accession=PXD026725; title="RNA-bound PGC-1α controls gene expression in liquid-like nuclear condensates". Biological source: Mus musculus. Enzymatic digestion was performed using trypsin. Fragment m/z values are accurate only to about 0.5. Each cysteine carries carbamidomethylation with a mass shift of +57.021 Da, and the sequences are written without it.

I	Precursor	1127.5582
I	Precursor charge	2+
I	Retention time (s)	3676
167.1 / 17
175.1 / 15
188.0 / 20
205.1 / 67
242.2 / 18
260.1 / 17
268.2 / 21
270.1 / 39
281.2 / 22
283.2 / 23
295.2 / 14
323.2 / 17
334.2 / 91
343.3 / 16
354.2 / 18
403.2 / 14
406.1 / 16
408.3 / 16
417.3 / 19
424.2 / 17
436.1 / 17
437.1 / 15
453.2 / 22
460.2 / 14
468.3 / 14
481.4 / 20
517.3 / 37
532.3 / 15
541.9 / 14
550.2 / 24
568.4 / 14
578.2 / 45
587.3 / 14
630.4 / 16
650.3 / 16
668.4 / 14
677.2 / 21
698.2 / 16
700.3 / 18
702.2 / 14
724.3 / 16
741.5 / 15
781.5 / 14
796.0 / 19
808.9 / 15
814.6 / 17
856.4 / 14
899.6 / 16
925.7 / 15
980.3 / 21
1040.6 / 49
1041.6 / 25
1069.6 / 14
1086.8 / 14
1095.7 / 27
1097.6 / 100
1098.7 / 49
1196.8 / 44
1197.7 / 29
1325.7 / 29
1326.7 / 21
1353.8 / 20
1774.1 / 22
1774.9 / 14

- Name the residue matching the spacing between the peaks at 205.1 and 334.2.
  A difference of 129.1 is observed; it matches glutamate (E), residue mass 129.0.

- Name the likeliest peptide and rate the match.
  GM(ox)EFPSTYEVGPGQQLGSILK
Conf.: 0.99

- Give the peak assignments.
  188.0 is b2-NH3 | 205.1 is b2 | 242.2 is y2-H2O | 260.1 is y2 | 334.2 is b3 | 453.2 is a4 | 460.2 is y4 | 517.3 is y5 | 550.2 is a5 | 578.2 is b5 | 630.4 is y6 | 741.5 is y7-NH3 | 1040.6 is y10 | 1041.6 is y10 isotope | 1097.6 is y11 | 1098.7 is y11 isotope | 1196.8 is y12 | 1197.7 is y12 isotope | 1325.7 is y13 | 1326.7 is y13 isotope | 1774.1 is y17 | 1774.9 is y17 isotope

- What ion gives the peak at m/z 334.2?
  The m/z 334.2 peak is b3, meaning the first 3 residues (GME), charge 1+.

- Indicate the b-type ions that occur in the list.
  b2, b3 and b5.